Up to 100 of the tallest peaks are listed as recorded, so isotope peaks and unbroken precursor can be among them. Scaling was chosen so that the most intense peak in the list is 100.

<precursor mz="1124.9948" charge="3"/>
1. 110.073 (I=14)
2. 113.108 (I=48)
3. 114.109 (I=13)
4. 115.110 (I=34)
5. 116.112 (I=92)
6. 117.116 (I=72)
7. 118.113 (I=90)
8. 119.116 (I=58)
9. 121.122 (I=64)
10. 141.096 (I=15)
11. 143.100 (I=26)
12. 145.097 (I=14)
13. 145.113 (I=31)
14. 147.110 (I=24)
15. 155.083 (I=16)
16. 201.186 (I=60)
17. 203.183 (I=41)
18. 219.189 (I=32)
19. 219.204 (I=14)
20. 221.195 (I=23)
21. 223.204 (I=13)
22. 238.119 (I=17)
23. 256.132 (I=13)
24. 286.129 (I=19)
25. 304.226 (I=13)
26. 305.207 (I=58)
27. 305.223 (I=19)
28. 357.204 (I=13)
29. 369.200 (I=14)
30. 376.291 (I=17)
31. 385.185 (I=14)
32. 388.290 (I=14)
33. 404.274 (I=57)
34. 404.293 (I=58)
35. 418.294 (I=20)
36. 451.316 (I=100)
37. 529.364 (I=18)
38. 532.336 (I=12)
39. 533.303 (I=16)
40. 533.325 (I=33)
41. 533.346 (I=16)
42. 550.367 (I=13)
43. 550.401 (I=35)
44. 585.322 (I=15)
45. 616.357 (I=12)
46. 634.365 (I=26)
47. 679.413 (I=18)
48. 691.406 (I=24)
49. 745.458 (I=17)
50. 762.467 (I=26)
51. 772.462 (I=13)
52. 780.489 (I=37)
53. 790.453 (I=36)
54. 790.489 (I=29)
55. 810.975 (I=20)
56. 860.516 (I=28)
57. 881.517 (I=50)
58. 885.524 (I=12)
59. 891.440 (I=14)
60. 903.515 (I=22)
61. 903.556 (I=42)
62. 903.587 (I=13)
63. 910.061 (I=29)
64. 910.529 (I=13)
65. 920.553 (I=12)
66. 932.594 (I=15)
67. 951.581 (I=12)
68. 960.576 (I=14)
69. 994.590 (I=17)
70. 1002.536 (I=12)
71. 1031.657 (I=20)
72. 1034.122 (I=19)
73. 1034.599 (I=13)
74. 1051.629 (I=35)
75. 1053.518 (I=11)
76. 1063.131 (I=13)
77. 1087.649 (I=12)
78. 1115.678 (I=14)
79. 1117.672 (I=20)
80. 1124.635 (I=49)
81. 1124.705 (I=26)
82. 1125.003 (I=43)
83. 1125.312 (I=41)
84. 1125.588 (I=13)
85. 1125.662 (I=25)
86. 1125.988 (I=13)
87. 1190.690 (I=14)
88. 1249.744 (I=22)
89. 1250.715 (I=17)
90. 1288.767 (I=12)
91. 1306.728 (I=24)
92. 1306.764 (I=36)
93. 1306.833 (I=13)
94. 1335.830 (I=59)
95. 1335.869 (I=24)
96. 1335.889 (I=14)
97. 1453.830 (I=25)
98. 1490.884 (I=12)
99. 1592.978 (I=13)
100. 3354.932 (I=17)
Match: [+304.2054]-VETGVLK[+304.2054]PGMVVTFGPTGLTTEVK[+304.2054] 99%
Chemical formula: C132[13C]21H258N35[15N]3O43S
Error: +3.5 ppm
Intensity explained: 50%
Bonds covered: 19 of 23
Stretches of unproven order: P8-G9, P16-T17, T21-V23
Fragment assignments:
451.316,y1
780.489,y4
881.517,y5
994.590,y6
1051.629,y7
1249.744,y9
1306.764,y10
1453.830,y11
404.274,b1
533.325,b2
634.365,b3
691.406,b4
790.453,b5
903.556,b6
1335.830,b7
745.458,b9^2
810.975,b10^2
860.516,b11^2
910.061,b12^2
960.576,b13^2
1034.122,b14^2
762.467,y4-18
1034.599,y7-17
1288.767,y10-18
616.357,b3-18
772.462,b5-18
885.524,b6-18
951.581,b13-18^2
376.291,a1
155.083,int(PG)
113.108,tag reporter
114.109,tag reporter
115.110,tag reporter
116.112,tag reporter
117.116,tag reporter
118.113,tag reporter
119.116,tag reporter
121.122,tag reporter

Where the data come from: Sample species: Arachis hypogaea. Conditions of this sample: run type: fraction series; material: shell; extract: high-pH reversed-phase peptide fraction; itraq channels: mixed treatment conditions. Proteins were cut into peptides with trypsin. Instrument = TripleTOF 5600.